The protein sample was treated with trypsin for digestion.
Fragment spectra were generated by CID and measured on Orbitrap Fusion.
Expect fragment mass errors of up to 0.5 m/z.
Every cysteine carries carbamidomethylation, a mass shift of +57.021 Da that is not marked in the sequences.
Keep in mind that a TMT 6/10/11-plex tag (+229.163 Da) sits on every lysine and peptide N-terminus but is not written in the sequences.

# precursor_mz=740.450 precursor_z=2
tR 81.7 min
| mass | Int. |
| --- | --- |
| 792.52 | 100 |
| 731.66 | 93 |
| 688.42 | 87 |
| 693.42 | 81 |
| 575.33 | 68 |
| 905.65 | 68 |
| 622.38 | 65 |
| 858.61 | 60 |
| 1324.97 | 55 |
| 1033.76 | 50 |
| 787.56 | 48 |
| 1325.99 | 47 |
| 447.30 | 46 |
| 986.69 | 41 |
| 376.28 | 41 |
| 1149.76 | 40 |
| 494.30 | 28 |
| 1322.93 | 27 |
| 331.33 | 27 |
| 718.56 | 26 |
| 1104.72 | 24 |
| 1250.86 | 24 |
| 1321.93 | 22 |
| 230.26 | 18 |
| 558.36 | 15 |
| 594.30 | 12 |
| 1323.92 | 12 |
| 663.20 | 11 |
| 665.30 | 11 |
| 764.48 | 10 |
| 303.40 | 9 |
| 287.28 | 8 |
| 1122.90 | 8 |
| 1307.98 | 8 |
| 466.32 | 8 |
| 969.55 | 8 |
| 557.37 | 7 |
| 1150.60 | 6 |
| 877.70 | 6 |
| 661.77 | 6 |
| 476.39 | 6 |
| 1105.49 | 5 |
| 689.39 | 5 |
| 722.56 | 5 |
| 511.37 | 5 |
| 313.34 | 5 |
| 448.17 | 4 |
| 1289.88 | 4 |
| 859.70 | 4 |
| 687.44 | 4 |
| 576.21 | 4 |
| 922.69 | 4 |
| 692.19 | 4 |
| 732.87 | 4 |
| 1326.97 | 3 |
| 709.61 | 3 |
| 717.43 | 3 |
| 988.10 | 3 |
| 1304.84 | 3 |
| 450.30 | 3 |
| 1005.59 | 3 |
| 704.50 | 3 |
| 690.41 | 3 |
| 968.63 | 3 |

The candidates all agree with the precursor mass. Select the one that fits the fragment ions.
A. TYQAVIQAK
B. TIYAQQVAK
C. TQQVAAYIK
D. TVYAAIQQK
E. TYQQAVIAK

Answer A: TYQAVIQAK.

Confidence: very strong, 99%
Peak annotations: 376.28: y_1 | 447.30: y_2 | 575.33: y_3 | 688.42: y_4 | 787.56: y_5 | 858.61: y_6 | 986.69: y_7 | 1149.76: y_8 | 331.33: b_1 | 494.30: b_2 | 622.38: b_3 | 693.42: b_4 | 792.52: b_5 | 905.65: b_6 | 1033.76: b_7 | 1104.72: b_8 | 557.37: y_3-H2O | 558.36: y_3-NH3 | 968.63: y_7-H2O | 969.55: y_7-NH3 | 476.39: b_2-H2O | 303.40: a_1 | 466.32: a_2 | 594.30: a_3 | 764.48: a_5 | 1005.59: a_7 | 731.66: precursor-H2O 2+ | 448.17: y_2 isotope | 576.21: y_3 isotope | 689.39: y_4 isotope | 859.70: y_6 isotope | 1150.60: y_8 isotope